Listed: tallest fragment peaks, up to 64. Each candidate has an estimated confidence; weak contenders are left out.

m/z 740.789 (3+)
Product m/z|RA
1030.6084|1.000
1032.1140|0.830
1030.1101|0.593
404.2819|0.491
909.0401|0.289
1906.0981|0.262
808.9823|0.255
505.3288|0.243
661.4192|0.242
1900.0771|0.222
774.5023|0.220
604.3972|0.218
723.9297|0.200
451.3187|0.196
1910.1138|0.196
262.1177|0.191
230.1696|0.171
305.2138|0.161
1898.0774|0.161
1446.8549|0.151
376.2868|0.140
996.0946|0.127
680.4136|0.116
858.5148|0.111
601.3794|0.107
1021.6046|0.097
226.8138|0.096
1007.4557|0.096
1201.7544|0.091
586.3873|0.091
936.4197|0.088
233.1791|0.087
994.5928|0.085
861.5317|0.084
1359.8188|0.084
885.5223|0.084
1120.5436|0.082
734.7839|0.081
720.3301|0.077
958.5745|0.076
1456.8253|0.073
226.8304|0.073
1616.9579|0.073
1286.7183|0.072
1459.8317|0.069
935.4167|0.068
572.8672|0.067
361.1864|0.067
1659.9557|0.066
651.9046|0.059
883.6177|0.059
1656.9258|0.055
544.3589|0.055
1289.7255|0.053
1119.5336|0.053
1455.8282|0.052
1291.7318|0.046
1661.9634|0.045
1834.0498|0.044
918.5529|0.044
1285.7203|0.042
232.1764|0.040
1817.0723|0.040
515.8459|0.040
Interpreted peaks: 451.32: y(1) +K(+304.21), 883.62: y(2) +K(+304.21), 515.85: y(3)++ +F, 544.36: y(4)++ +G, 572.87: y(5)++ +G, 1201.75: y(6) +G, 601.38: y(6)++, 651.90: y(7)++ +T, 1359.82: y(8) +G, 680.41: y(8)++, 1446.85: y(9) +S, 723.93: y(9)++, 1616.96: y(11) +GI, 808.98: y(11)++, 858.51: y(12)++ +V, 1817.07: y(13) +T, 909.04: y(13)++, 404.28: b(1) +(+304.21)-V, 505.33: b(2) +T, 604.40: b(3) +V, 661.42: b(4) +G, 774.50: b(5) +I, 861.53: b(6) +S, 918.55: b(7) +G, 885.52: b(13)++, 586.39: b(3)-H2O, 376.29: a(1), 734.78: p-H2O+++, 262.12: int. GGF, 305.21: whole tag
Peptide: (+304.21)-VTVGISGTGGGFK(+304.21)K(+304.21) (very strong, 99%)
Molecular formula: C82[13C]21H173N19[15N]6O27; Intensity explained: 45%; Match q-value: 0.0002; Organism: Bdellovibrio bacteriovorus; Residues whose order the peaks leave open: none

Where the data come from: Organism of origin: Bdellovibrio bacteriovorus HD100. Sample details: strain: HD100 and K-12 MG1655; material: cell pellet; genotype: wild type; medium: Ca/HEPES buffer. The proteins had been digested by trypsin. Mass spectrometer: Orbitrap Fusion Lumos.